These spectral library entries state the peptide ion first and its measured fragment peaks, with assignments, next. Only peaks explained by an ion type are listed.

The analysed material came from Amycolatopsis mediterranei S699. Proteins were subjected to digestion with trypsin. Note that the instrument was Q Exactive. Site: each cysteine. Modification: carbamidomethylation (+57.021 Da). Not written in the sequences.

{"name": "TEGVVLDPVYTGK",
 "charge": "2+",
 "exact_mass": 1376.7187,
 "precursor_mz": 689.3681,
 "mass_to_charge": [129.102,136.076,147.113,159.077,169.135,185.165,187.071,187.108,197.129,203.102,204.135,213.159,231.097,256.163,270.110,286.142,288.118,305.182,328.185,359.190,369.181,387.186,450.234,468.244,486.256,664.367,779.395,892.474,991.545,1090.601,1147.639],
 "abundance": [18,10,3,5,3,9,4,9,5,49,5,4,59,7,3,4,64,16,3,32,9,27,3,30,4,100,29,35,56,5,28],
 "assignment": ["y(1)-H2O","Imm-Y","y(1)","TG internal","PV-CO internal","VL-CO internal","EG internal","y(2)-NH3","PV internal","a(2)","y(2)","VL internal","b(2)","GVV internal","b(3)-H2O","EGV internal","b(3)","y(3)","VLD internal","a(4)","b(4)-H2O","b(4)","y(4)-H2O","y(4)","b(5)","y(6)","y(7)","y(8)","y(9)","y(10)","y(11)"]}
Assignment confidence: firm

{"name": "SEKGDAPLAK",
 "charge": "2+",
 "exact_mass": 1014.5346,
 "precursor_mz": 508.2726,
 "mass_to_charge": [84.081,86.097,129.102,130.086,147.112,189.087,199.070,200.138,217.081,218.150,282.180,327.163,343.161,372.188,391.723,400.236,428.285,455.751,464.759,499.327,517.227,588.260,614.349,653.359,671.370,798.396,799.467],
 "abundance": [33,7,100,15,26,19,2,3,9,22,2,2,6,2,10,39,15,3,2,15,3,11,4,4,44,10,20],
 "assignment": ["Imm-K-NH3","Imm-L/I","y(1)-H2O","y(1)-NH3","y(1)","a(2)","b(2)-H2O","y(2)-H2O","b(2)","y(2)","APL internal","b(3)-H2O","b(7)++","KGDA internal","y(8)-NH3++","y(8)++","y(4)","y(9)-H2O++","y(9)++","y(5)","b(5)","b(6)","y(6)","y(7)-H2O","y(7)","b(8)","y(8)"]}
Assignment confidence: firm